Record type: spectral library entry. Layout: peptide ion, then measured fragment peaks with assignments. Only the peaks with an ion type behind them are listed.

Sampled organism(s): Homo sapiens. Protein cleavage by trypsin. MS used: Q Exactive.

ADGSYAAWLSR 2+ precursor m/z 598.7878
1125.530 (rel. int. 4.3)[y10]  1010.510 (rel. int. 23.1)[y9]  953.486 (rel. int. 24.6)[y8]
866.447 (rel. int. 71.0)[y7]  703.387 (rel. int. 100.0)[y6]  632.349 (rel. int. 76.5)[y5]
561.309 (rel. int. 37.5)[y4]  375.237 (rel. int. 7.3)[y3]  313.116 (rel. int. 3.8)[b4-H2O]
262.151 (rel. int. 7.1)[y2]  260.088 (rel. int. 3.5)[internal DGS]  245.126 (rel. int. 2.2)[y2-NH3]
244.091 (rel. int. 4.5)[b3]  242.076 (rel. int. 2.8)[internal DGS-H2O]  235.107 (rel. int. 3.2)[internal YA]
187.070 (rel. int. 5.5)[b2]  175.118 (rel. int. 5.6)[y1]  173.055 (rel. int. 1.8)[internal DG]
159.091 (rel. int. 3.2)[imm W]  145.060 (rel. int. 7.2)[internal GS]
Match probability: 99%

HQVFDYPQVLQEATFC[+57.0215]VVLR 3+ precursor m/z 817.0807
1484.714 (rel. int. 13.2)[b12]  1434.775 (rel. int. 5.9)[y12]  1335.707 (rel. int. 33.5)[y11]
1317.693 (rel. int. 5.8)[y11-H2O]  1227.614 (rel. int. 26.8)[b10]  1222.621 (rel. int. 68.9)[y10]
1205.600 (rel. int. 20.9)[y10-NH3]  1204.613 (rel. int. 14.1)[y10-H2O]  1114.527 (rel. int. 65.7)[b9]
1094.563 (rel. int. 62.4)[y9]  1086.535 (rel. int. 9.0)[a9]  1076.551 (rel. int. 9.7)[y9-H2O]
1015.460 (rel. int. 93.0)[b8]  965.520 (rel. int. 70.8)[y8]  894.484 (rel. int. 53.6)[y7]
887.404 (rel. int. 10.2)[b7]  793.438 (rel. int. 36.3)[y6]  790.348 (rel. int. 100.0)[b6]
772.337 (rel. int. 6.0)[b6-H2O]  762.355 (rel. int. 9.3)[a6]  646.370 (rel. int. 27.1)[y5]
627.286 (rel. int. 19.6)[b5]  486.339 (rel. int. 7.1)[y4]  387.270 (rel. int. 9.3)[y3]
365.192 (rel. int. 5.3)[b3]  325.186 (rel. int. 6.3)[internal PQV]  288.202 (rel. int. 10.5)[y2]
266.124 (rel. int. 7.3)[b2]  258.107 (rel. int. 7.0)[internal QE]  242.149 (rel. int. 7.8)[internal LQ]
226.118 (rel. int. 26.6)[internal PQ]  175.118 (rel. int. 9.1)[y1]
Match probability: 99%